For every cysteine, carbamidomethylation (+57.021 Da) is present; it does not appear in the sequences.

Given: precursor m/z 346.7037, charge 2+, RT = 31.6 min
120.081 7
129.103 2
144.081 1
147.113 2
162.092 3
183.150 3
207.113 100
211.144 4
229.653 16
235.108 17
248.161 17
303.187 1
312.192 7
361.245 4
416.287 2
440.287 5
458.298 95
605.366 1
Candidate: SFPLTK
Conf.: 99%
Runners-up: none found
Monoisotopic mass: 691.3905 Da | Mass error: +3.4 ppm | Species: Homo sapiens
Fragment matches: 120.081 immonium F; 129.103 y1-H2O; 147.113 y1; 183.150 internal PL-CO; 207.113 a2; 211.144 internal PL; 229.653 y4^2; 235.108 b2; 248.161 y2; 303.187 y5^2; 312.192 internal PLT; 361.245 y3; 440.287 y4-H2O; 458.298 y4; 605.366 y5

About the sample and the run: Sample origin: Homo sapiens. The protease used was trypsin. Fragmentation technique: HCD.